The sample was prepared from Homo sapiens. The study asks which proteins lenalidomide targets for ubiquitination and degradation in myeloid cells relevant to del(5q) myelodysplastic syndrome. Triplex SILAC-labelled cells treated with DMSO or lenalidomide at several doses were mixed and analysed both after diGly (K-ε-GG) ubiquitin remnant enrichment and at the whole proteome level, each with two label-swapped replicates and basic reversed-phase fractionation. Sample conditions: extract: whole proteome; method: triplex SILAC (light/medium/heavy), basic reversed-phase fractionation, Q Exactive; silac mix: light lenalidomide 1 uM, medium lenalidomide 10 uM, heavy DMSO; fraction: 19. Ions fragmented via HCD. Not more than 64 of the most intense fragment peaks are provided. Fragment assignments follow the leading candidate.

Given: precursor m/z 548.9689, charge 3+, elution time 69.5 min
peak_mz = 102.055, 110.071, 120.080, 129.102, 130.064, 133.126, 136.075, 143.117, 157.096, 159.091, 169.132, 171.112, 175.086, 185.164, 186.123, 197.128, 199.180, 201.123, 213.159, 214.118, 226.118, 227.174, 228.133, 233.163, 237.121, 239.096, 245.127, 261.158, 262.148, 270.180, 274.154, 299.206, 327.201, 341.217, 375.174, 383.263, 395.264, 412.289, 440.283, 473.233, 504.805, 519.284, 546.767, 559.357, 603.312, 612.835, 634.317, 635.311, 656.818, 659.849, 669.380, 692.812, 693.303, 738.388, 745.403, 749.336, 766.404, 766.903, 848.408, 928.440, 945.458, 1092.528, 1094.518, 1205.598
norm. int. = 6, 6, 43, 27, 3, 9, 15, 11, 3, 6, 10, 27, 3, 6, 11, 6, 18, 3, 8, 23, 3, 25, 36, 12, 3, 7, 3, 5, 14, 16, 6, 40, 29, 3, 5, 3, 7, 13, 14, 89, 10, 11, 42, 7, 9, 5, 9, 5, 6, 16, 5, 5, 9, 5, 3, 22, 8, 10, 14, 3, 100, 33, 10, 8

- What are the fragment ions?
  y2 +SR 262.148 | y4 +KE 519.284 | y5 +D 634.317 | y6 +D 749.336 | y6 2+ 375.174 | y7 +V 848.408 | y8 +P 945.458 | y8 2+ 473.233 | y9 +F 1092.528 | y9 2+ 546.767 | y10 +L 1205.598 | y10 2+ 603.312 | y11 2+ +L 659.849 | y14 2+ +GGV 766.404 | b2 +LG 171.112 | b3 +G 228.133 | b4 +V 327.201 | b5 +L 440.283 | y2-NH3 245.127 | y8-NH3 928.440 | a2 143.117 | a4 299.206 | a5 412.289 | GV-CO internal 129.102 | GV internal 157.096 | PV-CO internal 169.132 | VL-CO internal 185.164 | PV internal 197.128 | LL-CO internal 199.180 | VL internal 213.159 | GGV internal 214.118 | LL internal 227.174 | LF-CO internal 233.163 | LF internal 261.158 | GVL internal 270.180 | GVLL internal 383.263 | immonium E 102.055 | immonium F 120.080 | y14 2+ isotope 766.903

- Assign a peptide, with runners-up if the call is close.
  LGGVLLFPVDDKESR
Conf.: 99%

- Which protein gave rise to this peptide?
  Chromodomain-helicase-DNA-binding protein 1-like (CHD1L, Q86WJ1), residues 777 to 791.

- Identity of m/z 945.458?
  The ion observed at m/z 945.458 is y8. It represents the last 8 residues (PVDDKESR), charge 1+.

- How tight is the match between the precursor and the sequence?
  The deviation from the calculated m/z of 548.9700 is -2.1 ppm.